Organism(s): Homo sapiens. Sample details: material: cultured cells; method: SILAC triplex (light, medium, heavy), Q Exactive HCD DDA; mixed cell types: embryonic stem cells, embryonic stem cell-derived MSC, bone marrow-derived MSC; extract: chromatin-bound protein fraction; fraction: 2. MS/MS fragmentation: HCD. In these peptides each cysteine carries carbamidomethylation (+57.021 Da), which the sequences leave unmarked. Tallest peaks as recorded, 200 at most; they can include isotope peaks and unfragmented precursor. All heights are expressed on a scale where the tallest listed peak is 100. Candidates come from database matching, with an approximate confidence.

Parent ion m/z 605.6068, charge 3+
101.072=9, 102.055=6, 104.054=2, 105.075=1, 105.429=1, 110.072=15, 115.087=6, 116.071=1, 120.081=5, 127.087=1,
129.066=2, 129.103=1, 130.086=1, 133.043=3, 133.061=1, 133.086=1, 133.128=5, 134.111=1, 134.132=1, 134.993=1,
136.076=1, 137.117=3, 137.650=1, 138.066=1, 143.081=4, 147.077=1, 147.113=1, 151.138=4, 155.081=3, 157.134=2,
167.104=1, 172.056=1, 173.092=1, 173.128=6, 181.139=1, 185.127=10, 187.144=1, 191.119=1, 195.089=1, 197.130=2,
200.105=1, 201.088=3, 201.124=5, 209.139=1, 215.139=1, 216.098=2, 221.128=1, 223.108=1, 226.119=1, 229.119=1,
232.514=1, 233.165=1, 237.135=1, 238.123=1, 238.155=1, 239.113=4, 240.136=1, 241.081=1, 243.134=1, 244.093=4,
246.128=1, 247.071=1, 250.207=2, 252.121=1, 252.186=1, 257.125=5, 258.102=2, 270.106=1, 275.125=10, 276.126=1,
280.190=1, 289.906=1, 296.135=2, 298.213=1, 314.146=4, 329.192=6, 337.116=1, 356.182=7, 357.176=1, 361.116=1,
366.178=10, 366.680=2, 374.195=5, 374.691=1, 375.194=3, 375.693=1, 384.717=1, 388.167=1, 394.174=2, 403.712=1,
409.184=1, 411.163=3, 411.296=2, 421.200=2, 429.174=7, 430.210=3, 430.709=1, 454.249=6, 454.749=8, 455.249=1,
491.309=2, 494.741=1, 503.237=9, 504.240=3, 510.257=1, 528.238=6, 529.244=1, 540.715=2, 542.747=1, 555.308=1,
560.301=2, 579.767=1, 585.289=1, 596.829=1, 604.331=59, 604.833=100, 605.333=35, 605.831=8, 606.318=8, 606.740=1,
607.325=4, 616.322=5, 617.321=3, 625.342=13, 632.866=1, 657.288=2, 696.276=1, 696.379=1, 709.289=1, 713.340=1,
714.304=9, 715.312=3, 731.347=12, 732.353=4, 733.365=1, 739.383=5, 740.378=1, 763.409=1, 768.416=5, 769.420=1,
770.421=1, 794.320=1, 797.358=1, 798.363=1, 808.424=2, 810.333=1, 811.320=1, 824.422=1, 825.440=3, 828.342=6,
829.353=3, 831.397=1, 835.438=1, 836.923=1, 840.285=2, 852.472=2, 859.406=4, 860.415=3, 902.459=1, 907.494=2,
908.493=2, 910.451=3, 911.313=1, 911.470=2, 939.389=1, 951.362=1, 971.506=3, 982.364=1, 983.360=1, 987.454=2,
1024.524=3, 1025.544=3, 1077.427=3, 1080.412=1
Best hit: HHVELDQQNGEVDGHT
Probability correct: 0.99
Modified residues: none; Formula: C74H111N25O29; Monoisotopic mass: 1813.7980 Da; Matched intensity: 30%; Bonds covered: 13 of 15; Taxon: Homo sapiens; Neutral mass: 1813.799 Da
Identified fragments: y2 at 257.13 | y2++ at 129.07 | y3 at 314.15 | y4 at 429.17 | y5 at 528.24 | y6 at 657.29 | y7 at 714.30 | y8 at 828.34 | b2 at 275.13 | b2++ at 138.07 | b3 at 374.20 | b4 at 503.24 | b4++ at 252.12 | b5 at 616.32 | b6 at 731.35 | b6++ at 366.18 | b7 at 859.41 | b7++ at 430.21 | b8 at 987.45 | b10++ at 579.77 | y1-H2O at 102.06 | y2-H2O at 239.11 | y3-H2O at 296.14 | y4-H2O at 411.16 | y8-H2O at 810.33 | y8-NH3 at 811.32 | y9-NH3 at 939.39 | b3-H2O at 356.18 | b6-H2O at 713.34 | b6-H2O++ at 357.18 | b7-H2O++ at 421.20 | int(GH) at 195.09 | int(VE-CO) at 201.12 | int(HV-CO) at 209.14 | int(EL-CO) at 215.14 | int(DQ-CO) at 216.10 | int(VE) at 229.12 | int(HV) at 237.14 | int(EL) at 243.13 | int(DQ) at 244.09 | int(VDGH) at 409.18 | Q immonium at 101.07 | H immonium at 110.07 | b2 isotope at 276.13 | b6++ isotope at 366.68 | b7++ isotope at 430.71 | b4 isotope at 504.24 | y5 isotope at 529.24 | b5 isotope at 617.32 | y7 isotope at 715.31 | b6 isotope at 732.35 | b7 isotope at 860.42